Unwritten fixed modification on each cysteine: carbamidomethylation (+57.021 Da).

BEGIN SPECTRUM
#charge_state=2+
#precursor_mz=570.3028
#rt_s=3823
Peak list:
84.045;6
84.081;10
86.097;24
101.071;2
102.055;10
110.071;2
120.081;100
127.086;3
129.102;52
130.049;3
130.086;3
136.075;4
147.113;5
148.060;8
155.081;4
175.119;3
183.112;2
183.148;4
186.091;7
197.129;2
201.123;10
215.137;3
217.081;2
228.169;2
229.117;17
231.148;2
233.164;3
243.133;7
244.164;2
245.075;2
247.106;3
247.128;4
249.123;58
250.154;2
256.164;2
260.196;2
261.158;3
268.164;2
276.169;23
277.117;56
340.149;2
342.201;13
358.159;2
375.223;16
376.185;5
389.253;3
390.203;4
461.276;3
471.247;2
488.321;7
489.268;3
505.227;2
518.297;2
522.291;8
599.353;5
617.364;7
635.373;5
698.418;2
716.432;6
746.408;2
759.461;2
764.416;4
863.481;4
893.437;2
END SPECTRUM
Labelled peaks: 120.081 -> immonium F | 249.123 -> a2 | 277.117 -> b2 | 86.097 -> immonium L/I | 276.169 -> int. FK | 229.117 -> y2-H2O | 375.223 -> y3 | 342.201 -> int. VEL | 84.081 -> immonium K-NH3 | 102.055 -> immonium E | 148.060 -> y1 | 522.291 -> y4 | 243.133 -> int. EL | 488.321 -> int. LFKV | 617.364 -> y5-H2O | 84.045 -> immonium E-H2O | 635.373 -> y5 | 376.185 -> b3 | 863.481 -> y7 | 764.416 -> y6 | 247.128 -> y2 | 390.203 -> int. ELF | 489.268 -> int. VELF | 389.253 -> int. LFK | 215.137 -> int. EL-CO | 261.158 -> int. LF | 233.164 -> int. LF-CO | 130.049 -> y1-H2O | 746.408 -> y6-H2O | 228.169 -> int. KV | 358.159 -> int. EVE | 518.297 -> int. ELFK | 505.227 -> b4 | 340.149 -> int. EVE-H2O
Top hit: FEVELFKVE (prob. 0.99)
Calculated monoisotopic mass: 1138.5910 Da
Error: +0.0 ppm
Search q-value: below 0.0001
Protein's organism: Phaeodactylum tricornutum
Precursor neutral mass: 1138.591 Da

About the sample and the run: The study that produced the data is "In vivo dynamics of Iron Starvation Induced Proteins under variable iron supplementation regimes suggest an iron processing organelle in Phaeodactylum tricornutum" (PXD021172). Sample organism: Phaeodactylum tricornutum. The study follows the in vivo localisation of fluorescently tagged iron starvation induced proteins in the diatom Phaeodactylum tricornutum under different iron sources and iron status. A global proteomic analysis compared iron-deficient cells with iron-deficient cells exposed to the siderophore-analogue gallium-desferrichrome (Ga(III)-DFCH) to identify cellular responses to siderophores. Sample details: material: cells. Digestion of the proteins employed trypsin. Which instrument? Q Exactive Plus.